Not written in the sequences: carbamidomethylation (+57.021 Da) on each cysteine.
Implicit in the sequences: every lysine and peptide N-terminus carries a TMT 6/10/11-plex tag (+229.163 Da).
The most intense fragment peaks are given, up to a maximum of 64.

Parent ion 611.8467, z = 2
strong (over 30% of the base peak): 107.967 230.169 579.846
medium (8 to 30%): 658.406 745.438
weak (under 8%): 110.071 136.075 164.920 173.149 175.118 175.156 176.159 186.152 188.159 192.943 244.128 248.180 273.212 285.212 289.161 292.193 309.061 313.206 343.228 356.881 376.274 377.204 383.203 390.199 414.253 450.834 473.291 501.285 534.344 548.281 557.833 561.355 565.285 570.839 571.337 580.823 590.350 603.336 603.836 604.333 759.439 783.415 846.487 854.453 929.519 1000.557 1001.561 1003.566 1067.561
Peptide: M[Oxidation]TSPGQK (90%)
Theoretical neutral mass: 1221.6793 Da
Protein match: WD repeat-containing protein 43 (Wdr43, Q6ZQL4)
Organism: Mus musculus
Observed mass: 1221.679 Da
Order not fixed by the main ion series: G5-Q6
Peaks accounted for:
prec-CH4SO++ 579.85
cleaved tag 230.17
y4 658.41
y5 745.44
y1 376.27
b3-CH4SO 501.29
y6 846.49
prec-NH3++ 13C2 604.33
y3 561.36
prec-NH3++ 13C 603.84
b2-CH4SO 414.25
b1 377.20
b6-CH4SO 783.42
prec-NH3++ 603.34
b3 565.29

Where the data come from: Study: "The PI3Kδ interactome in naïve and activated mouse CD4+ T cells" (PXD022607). The specimen is from Mus musculus. Recorded for this sample: material: CD4+ T cell blasts; extract: streptavidin affinity purification; mixed: p110δ-AviTag vs control pull-down, unstimulated vs TCR-stimulated. Proteolysis was carried out with trypsin. For these measurements the instrument was Q Exactive Plus and fragmentation was done by HCD.